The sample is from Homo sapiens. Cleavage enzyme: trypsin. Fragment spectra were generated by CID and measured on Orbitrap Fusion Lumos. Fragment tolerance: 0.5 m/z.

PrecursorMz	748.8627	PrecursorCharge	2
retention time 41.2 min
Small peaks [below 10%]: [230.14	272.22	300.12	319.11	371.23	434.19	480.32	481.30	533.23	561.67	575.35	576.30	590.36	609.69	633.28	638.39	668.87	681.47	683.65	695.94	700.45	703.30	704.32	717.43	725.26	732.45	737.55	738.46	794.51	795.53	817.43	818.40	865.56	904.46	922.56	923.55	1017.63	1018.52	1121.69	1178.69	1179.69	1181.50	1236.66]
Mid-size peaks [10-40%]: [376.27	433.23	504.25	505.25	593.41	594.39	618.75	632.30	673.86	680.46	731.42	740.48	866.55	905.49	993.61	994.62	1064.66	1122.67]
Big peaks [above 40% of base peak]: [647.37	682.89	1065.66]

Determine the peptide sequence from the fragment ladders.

Precursor m/z = 748.8627, charge = 2+, neutral mass = 1495.711 Da.

The y series goes from the C-terminus, and its starting value is water plus a proton (19.018):
y? 319.11: +300.09 = a gap that could be H + Y, or N + W
y? 376.27: +57.16 = G
y? 433.23: +56.96 = G
y? 504.25: +71.02 = A
y? 632.30: +128.05 = a gap that could be Q, or A + G
y? 703.30: +71.00 = A
y? 817.43: +114.13 = perhaps N, or G + G
y? 904.46: +87.03 = S
y? 1017.63: +113.17 = L/I
How far from the last y ion to MH+? 479.09 = a gap that could be H + L/I, or S + Y, after taking off the terminal +229.16

Series: b; read from: N-terminus; start: a proton (1.007):
b2 480.32: +479.31 = a gap that could be H + L/I, or S + Y, after taking off the terminal +229.16
b3 593.41: +113.09 = L/I
b4 680.46: +87.05 = S
b5 737.55: +57.09 = G
b6 794.51: +56.96 = G
b7 865.56: +71.05 = A
b8 922.56: +57.00 = G
b9 993.61: +71.05 = A
b10 1064.66: +71.05 = A
b11 1121.69: +57.03 = G
b12 1178.69: +57.00 = G
Between the last b ion and the whole peptide (MH+ - H2O): 300.02 = a gap that could be H + Y, or N + W

From these steps alone: [479.31 Da]LSGGAGAAGG[300.09 Da]. Any L could be I.

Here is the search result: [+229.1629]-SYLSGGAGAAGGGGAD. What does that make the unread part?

479.31 = [+229.1629]-SY (calculated 479.258)
300.09 = GGAD (calculated 300.107)
Whole peptide: calculated 1495.711 Da, measured 1495.711.

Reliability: 0.99
Fragment annotation:
319.11	y4
376.27	y5
433.23	y6
434.19	y6 13C
480.32	b2
504.25	y7
593.41	b3
632.30	y9
680.46	b4
703.30	y10
704.32	y10 13C
737.55	b5
738.46	b5 13C
794.51	b6
817.43	y12
865.56	b7
904.46	y13
922.56	b8
993.61	b9
1017.63	y14
1064.66	b10
1121.69	b11
1178.69	b12